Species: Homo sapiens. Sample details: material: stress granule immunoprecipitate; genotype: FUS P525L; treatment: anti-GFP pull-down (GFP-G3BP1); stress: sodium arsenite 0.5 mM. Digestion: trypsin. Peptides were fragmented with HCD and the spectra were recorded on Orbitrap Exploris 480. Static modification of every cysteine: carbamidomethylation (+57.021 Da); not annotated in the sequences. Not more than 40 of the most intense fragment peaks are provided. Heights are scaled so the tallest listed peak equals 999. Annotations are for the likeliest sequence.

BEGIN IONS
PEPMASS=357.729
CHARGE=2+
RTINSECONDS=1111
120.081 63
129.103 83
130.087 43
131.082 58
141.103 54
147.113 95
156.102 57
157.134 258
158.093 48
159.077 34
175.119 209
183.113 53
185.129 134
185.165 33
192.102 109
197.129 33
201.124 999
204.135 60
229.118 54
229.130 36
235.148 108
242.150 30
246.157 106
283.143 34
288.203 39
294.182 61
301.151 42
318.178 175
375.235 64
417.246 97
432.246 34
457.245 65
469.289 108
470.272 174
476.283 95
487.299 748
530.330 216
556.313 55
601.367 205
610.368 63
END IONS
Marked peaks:
147.11  y1
204.14  y2
318.18  y3
417.25  y4
530.33  y5
601.37  y6
185.13  b2
129.10  y1-H2O
130.09  y1-NH3
301.15  y3-NH3
157.13  a2
Peptide candidates:
1) LALVNGK (99%)
Chemical formula: C32H59N9O9
Share of listed intensity explained: 28%
Bonds covered: 6 of 6
Taxon: Homo sapiens
Stretches of unproven order: none